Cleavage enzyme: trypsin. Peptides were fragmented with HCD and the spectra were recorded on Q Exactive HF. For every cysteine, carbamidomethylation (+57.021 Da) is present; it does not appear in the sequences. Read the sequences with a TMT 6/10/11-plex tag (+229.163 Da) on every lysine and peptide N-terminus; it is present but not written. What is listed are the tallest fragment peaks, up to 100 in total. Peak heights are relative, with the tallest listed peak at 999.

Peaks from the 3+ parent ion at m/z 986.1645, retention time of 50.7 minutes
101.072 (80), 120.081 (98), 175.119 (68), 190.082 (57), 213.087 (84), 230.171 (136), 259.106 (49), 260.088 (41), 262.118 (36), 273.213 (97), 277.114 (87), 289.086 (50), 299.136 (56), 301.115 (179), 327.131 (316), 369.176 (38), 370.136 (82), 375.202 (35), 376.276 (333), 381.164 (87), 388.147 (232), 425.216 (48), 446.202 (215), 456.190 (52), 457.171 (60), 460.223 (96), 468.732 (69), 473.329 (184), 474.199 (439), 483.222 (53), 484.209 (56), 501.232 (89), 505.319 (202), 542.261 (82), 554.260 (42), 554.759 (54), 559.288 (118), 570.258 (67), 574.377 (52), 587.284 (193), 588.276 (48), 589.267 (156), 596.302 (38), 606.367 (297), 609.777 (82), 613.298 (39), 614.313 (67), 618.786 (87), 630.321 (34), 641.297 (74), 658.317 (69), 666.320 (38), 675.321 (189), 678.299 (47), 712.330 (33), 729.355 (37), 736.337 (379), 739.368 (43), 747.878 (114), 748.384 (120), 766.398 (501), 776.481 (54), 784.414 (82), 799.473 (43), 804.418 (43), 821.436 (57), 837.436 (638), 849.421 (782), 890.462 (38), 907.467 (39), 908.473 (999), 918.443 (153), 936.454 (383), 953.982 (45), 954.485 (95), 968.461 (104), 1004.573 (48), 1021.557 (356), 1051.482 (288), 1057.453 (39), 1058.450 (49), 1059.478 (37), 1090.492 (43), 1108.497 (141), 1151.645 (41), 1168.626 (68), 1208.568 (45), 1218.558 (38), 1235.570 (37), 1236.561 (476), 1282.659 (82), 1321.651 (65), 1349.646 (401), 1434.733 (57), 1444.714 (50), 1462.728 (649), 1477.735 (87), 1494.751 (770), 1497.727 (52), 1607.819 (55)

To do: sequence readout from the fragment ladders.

The neutral mass is 2955.472 Da for the 3+ precursor at m/z 986.1645.

From a start of water plus a proton (19.018), the y ions read from the C-terminal end:
y1 376.276: +357.258 = K(+229.16)
y2 505.319: +129.043 = E
y3 606.367: +101.048 = T
y4 766.398: +160.031 = C(+57.02)
y5 837.436: +71.038 = A
y6 908.473: +71.037 = A
y7 1021.557: +113.084 = L/I
y8 1168.626: +147.069 = F
y9 1282.659: +114.033 = N
y11 1494.751: +212.092 = a gap consistent with D + P
y12 1607.819: +113.068 = L/I
What is left from the last y ion to MH+: 1348.66 = unidentified residues

b ladder, starting at 1.007 for a proton, read from the N-terminus:
b2 460.223: +459.216 = a gap consistent with D + D, after taking off the terminal +229.16
b3 589.267: +129.044 = E
b4 736.337: +147.070 = F
b5 849.421: +113.084 = L/I
b6 936.454: +87.033 = S
b7 1051.482: +115.028 = a gap consistent with D
b8 1108.497: +57.015 = G
b9 1236.561: +128.064 = Q
b10 1349.646: +113.085 = L/I
b11 1462.728: +113.082 = L/I

From these steps alone: <gap 459.216>EFLS<gap 115.028>GQLL<gap 212.092>NFLAACTEK. Leu and Ile weigh the same, so both are written L.

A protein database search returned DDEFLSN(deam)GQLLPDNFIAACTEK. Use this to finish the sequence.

- (tmt)-DD: calculated 459.217, observed 459.216
- N(deam): calculated 115.027, observed 115.028
- PD: calculated 212.080, observed 212.092
Whole peptide: calculated 2955.458 Da, measured 2955.472.

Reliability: very strong, 99%
Fragment matches: y1+ (376.28); y2+ (505.32); y3+ (606.37); y4+ (766.40); y5+ (837.44); y6+ (908.47); y7+ (1021.56); y8+ (1168.63); y9+ (1282.66); y11+ (1494.75); y11++ (747.88); y12+ (1607.82); y12++ (804.42); b2+ (460.22); b3+ (589.27); b4+ (736.34); b5+ (849.42); b6+ (936.45); b7+ (1051.48); b8+ (1108.50); b9+ (1236.56); b10+ (1349.65); b11+ (1462.73); y4-H2O+ (748.38); y6-H2O+ (890.46); y11-NH3+ (1477.74); y11-NH3++ (739.37); b6-H2O+ (918.44); b8-H2O+ (1090.49); b9-H2O+ (1218.56); b11-H2O+ (1444.71); a9+ (1208.57); a10+ (1321.65); a11+ (1434.73); int. PD (213.09); int. SN(deam)G (260.09); int. NF (262.12); int. N(deam)GQ (301.12); int. PDN (327.13); int. NFI (375.20); int. SN(deam)GQ (388.15); int. PDNF (474.20); int. PDNFI (587.28); int. PDNFIA (658.32); imm(Q) (101.07); imm(F) (120.08); tag ion (230.17)